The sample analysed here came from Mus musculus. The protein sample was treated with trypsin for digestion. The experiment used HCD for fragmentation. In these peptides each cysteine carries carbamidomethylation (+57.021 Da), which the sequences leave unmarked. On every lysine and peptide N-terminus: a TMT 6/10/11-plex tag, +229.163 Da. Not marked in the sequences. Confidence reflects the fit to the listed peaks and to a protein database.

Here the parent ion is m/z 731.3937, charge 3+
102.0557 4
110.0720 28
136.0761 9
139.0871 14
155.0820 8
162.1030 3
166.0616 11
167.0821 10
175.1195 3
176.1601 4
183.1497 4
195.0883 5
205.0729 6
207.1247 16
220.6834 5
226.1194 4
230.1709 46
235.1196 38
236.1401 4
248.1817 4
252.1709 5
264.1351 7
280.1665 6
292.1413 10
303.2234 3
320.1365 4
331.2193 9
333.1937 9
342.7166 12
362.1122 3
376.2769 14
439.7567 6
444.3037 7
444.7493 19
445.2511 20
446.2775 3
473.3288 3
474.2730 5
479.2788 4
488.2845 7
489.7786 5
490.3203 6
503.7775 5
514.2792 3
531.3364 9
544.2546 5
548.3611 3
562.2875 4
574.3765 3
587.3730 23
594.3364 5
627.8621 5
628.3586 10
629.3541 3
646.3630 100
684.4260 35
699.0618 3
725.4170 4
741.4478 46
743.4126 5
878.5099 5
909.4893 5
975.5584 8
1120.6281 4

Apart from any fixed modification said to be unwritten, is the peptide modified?
Yes, this peptide has phosphorylation on S7.

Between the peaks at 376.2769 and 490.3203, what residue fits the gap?
The distance between the peaks is 114.0434, which fits the residue mass of asparagine (N), 114.0429.

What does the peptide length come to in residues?
It has 16 residues.

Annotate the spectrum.
immonium H = 110.0720 | int. GP = 155.0820 | int. HG = 195.0883 | int. PH-CO = 207.1247 | intact tag = 230.1709 | int. PH = 235.1196 | int. PHG = 292.1413 | a1 = 303.2234 | b1 = 331.2193 | y4 2+ = 342.7166 | int. PPS(+79.97) = 362.1122 | y1 = 376.2769 | y6 2+ = 439.7567 | b2 = 444.3037 | y7 2+ = 488.2845 | y2 = 490.3203 | b3 = 531.3364 | y3 = 587.3730 | y10-H3PO4 2+ = 627.8621 | b4-H2O = 628.3586 | b4 = 646.3630 | y4 = 684.4260 | y5 = 741.4478 | b5 = 743.4126 | y6 = 878.5099 | b7-H3PO4 = 909.4893 | y7 = 975.5584

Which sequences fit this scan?
TLSDPPS(+79.97)PLPHGPPNK
Reliability: 99%

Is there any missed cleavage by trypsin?
No, none.

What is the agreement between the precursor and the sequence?
Against the calculated m/z of 731.3887, the error is +6.8 ppm.